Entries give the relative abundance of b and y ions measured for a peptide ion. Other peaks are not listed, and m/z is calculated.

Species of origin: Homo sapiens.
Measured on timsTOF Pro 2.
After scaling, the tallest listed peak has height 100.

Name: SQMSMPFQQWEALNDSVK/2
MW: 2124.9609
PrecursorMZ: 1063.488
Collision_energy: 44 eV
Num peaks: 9
347.138 100 b3
434.170 50 b4
562.283 26 y5
565.211 42 b5
662.264 38 b6
675.367 13 y6
746.404 12 y7
875.447 10 y8
1061.526 24 y9

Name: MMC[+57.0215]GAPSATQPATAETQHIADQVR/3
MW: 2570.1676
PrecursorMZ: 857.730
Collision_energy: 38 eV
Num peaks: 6
423.119 57 b3
768.892 100 y14^2
838.453 16 y7
1011.006 36 y19^2
1155.051 84 y22^2
1203.495 77 b12

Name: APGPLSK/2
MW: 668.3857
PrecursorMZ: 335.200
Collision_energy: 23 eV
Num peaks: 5
347.229 71 y3
444.282 24 y4
501.303 62 y5
523.287 100 b6
598.356 58 y6

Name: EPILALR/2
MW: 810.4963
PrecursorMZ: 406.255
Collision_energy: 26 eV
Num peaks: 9
227.103 13 b2
288.203 3 y2
340.187 24 b3
359.240 16 y3
453.271 2 b4
472.324 57 y4
524.308 2 b5
585.408 100 y5
637.392 5 b6

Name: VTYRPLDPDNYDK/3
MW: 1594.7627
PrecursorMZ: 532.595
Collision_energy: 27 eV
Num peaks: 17
376.167 43 y6^2
423.229 31 b7^2
425.203 23 y3
433.680 27 y7^2
520.288 7 b4
538.748 34 y9^2
539.246 22 y4
586.291 35 b10^2
616.799 28 y10^2
617.341 32 b5
654.273 15 y5
698.331 76 y11^2
730.425 8 b6
748.854 100 y12^2
751.326 74 y6
845.452 34 b7
866.353 21 y7

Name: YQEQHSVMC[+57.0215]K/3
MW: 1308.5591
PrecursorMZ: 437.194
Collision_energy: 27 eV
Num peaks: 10
292.129 39 b2
307.143 54 y2
381.175 94 y6^2
436.698 67 b7^2
438.184 69 y3
509.726 33 y8^2
537.252 31 y4
624.284 100 y5
761.343 18 y6
872.390 31 b7

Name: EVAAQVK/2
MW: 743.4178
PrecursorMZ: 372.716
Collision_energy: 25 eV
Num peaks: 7
246.181 15 y2
300.155 6 b3
374.240 19 y3
445.277 26 y4
516.314 100 y5
598.320 9 b6
615.382 9 y6

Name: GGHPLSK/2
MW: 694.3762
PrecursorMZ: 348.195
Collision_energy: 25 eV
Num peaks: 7
234.145 89 y2
252.109 85 b3
347.229 46 y3
349.162 40 b4
444.282 100 y4
462.246 55 b5
549.278 24 b6

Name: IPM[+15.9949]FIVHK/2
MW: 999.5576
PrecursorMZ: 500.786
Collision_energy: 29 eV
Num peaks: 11
211.144 37 b2
284.172 55 y2
358.180 55 b3
383.240 81 y3
496.324 15 y4
505.248 26 b4
618.332 49 b5
643.393 86 y5
717.400 13 b6
790.428 100 y6
887.481 78 y7

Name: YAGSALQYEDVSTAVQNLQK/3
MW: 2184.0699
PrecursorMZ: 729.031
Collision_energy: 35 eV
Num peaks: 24
235.108 20 b2
292.129 27 b3
365.216 57 y6^2
379.161 50 b4
388.255 35 y3
450.198 59 b5
451.259 32 y8^2
494.775 55 y9^2
502.298 41 y4
544.309 56 y10^2
563.282 100 b6
630.357 66 y5
691.341 57 b7
729.425 83 y6
800.462 43 y7
811.905 29 y14^2
854.404 38 b8
901.510 65 y8
983.447 40 b9
988.542 40 y9
1011.511 12 y19^2
1098.474 37 b10
1197.542 10 b11
1331.680 20 y12